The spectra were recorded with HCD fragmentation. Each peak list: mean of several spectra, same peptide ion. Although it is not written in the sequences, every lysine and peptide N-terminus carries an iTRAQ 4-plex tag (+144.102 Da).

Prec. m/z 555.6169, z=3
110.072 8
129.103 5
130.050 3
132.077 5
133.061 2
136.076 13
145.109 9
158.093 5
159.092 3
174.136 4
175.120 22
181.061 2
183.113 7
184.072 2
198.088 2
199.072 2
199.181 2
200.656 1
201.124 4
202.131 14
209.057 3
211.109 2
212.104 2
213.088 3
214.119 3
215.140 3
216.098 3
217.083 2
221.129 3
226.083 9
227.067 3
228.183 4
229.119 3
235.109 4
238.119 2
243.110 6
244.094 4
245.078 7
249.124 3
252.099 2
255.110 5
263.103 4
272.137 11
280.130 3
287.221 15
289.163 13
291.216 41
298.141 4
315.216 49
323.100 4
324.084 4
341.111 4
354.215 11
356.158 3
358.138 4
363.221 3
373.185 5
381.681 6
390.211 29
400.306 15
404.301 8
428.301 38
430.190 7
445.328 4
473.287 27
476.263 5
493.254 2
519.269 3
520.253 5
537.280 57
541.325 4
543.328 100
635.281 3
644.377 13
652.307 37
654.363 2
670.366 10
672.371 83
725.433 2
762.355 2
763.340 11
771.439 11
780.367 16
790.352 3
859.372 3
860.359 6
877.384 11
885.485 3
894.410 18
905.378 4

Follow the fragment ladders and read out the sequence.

Neutral mass 1663.829 Da (precursor m/z 555.6169, 3+).

y series, C-terminal end first, starting from the mass of water plus a proton (19.018):
y1 175.120: +156.102 = R
y2 289.163: +114.043 = N
y3 390.211: +101.048 = T
y4 537.280: +147.069 = F
y5 652.307: +115.027 = D
y6 780.367: +128.060 = Q
y7 894.410: +114.043 = N
Final y -> MH+: 770.43 = a gap that this step does not resolve

The b ions, taken from the N-terminus, build up from a proton (1.007):
b1 202.131: +201.124 = G with the terminal +144.10
b2 315.216: +113.085 = L/I
b3 428.301: +113.085 = L/I
b4 543.328: +115.027 = D
b5 672.371: +129.043 = E
b6 771.439: +99.068 = V
b7 885.485: +114.046 = N

Peptide match GLIDEVNQDFTNR; calc. mass 1663.829 Da. These steps cannot tell L from I.

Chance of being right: 0.99
Peak identities: 543.328 (b_4) | 672.371 (b_5) | 537.280 (y_4) | 315.216 (b_2) | 428.301 (b_3) | 652.307 (y_5) | 390.211 (y_3) | 175.120 (y_1) | 894.410 (y_7) | 780.367 (y_6) | 287.221 (a_2) | 400.306 (a_3) | 202.131 (b_1) | 289.163 (y_2) | 644.377 (a_5) | 763.340 (y_6-NH3) | 877.384 (y_7-NH3) | 771.439 (b_6) | 272.137 (y_2-NH3) | 145.109 (tag ion) | 245.078 (internal-DE) | 243.110 (internal-NQ) | 381.681 (y_6-H2O++) | 373.185 (y_3-NH3) | 158.093 (y_1-NH3) | 520.253 (y_4-NH3) | 235.109 (internal-DF-CO) | 244.094 (internal-QD) | 263.103 (internal-DF) | 174.136 (a_1) | 358.138 (internal-NQD) | 201.124 (internal-ID-CO) | 214.119 (internal-VN) | 216.098 (internal-TN) | 519.269 (y_4-H2O) | 635.281 (y_5-NH3) | 221.129 (internal-FT-CO) | 885.485 (b_7) | 227.067 (internal-DE-H2O) | 229.119 (internal-ID) | 249.124 (internal-FT) | 217.083 (internal-DE-CO) | 654.363 (b_5-H2O) | 762.355 (y_6-H2O) | 198.088 (internal-TN-H2O)